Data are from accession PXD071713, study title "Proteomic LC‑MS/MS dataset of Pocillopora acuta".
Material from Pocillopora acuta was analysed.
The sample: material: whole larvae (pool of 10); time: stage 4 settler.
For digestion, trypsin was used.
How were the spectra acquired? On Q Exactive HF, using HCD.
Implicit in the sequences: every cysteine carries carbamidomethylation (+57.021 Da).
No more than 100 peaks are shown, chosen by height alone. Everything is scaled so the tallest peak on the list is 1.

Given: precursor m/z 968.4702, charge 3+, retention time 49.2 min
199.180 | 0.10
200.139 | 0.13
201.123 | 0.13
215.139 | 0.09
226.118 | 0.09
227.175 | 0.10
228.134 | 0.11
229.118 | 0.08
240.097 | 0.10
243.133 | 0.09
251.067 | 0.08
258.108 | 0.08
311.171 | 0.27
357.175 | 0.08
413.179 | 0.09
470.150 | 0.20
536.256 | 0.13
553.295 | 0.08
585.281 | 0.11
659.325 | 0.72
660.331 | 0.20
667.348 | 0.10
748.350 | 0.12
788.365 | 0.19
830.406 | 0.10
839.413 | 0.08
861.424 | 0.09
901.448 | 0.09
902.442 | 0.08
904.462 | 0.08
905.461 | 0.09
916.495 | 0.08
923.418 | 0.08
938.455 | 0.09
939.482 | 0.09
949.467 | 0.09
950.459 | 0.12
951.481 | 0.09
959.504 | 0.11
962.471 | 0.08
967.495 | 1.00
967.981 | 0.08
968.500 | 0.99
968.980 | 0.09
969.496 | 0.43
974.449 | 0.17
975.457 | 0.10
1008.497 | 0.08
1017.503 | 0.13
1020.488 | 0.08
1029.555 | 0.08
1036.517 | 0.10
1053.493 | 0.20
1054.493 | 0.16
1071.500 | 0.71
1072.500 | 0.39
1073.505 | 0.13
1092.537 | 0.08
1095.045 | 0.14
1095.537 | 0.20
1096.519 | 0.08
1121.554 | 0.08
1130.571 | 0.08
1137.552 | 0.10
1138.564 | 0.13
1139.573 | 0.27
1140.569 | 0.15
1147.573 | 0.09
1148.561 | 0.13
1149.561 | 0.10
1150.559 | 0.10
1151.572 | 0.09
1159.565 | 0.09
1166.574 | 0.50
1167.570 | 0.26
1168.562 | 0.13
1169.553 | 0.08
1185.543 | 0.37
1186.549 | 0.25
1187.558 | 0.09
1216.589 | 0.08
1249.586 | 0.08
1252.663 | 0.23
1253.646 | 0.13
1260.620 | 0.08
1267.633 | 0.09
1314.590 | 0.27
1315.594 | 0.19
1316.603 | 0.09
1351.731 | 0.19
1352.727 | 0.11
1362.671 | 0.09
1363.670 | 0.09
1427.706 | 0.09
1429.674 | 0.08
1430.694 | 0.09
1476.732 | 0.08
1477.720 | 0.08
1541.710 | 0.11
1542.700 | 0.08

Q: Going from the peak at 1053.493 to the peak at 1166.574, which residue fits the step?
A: Observed 113.081, residue mass 113.084, matched to leucine or isoleucine (L/I).

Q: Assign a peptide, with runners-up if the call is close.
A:
  GTFLKDFEDLPVNIENPWEPNSWR	near certain, 99%

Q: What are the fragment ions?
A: 659.325 [y(5)]; 788.365 [y(6)]; 974.449 [y(7)]; 1071.500 [y(8)]; 536.256 [y(8)^2+]; 1185.543 [y(9)]; 1314.590 [y(10)]; 1541.710 [y(12)]; 1121.554 [y(18)^2+]; 949.467 [y(23)^3+]; 938.455 [b(8)]; 1053.493 [b(9)]; 1166.574 [b(10)]; 1362.671 [b(12)]; 1476.732 [b(13)]; 1148.561 [b(10)-H2O]; 962.471 [parent-H2O^3+]; 311.171 [internal PVN]; 357.175 [internal NIE]; 413.179 [internal PWE]; 553.295 [internal PVNIE]; 660.331 [y(5) M+1]; 975.457 [y(7) M+1]; 1054.493 [b(9) M+1]; 1072.500 [y(8) M+1]; 1073.505 [y(8) M+2]; 1149.561 [b(10)-H2O M+1]; 1150.559 [b(10)-H2O M+2]; 1151.572 [b(10)-H2O M+3]; 1167.570 [b(10) M+1]; 1186.549 [y(9) M+1]; 1187.558 [y(9) M+2]; 1315.594 [y(10) M+1]; 1316.603 [y(10) M+2]; 1363.670 [b(12) M+1]; 1542.700 [y(12) M+1]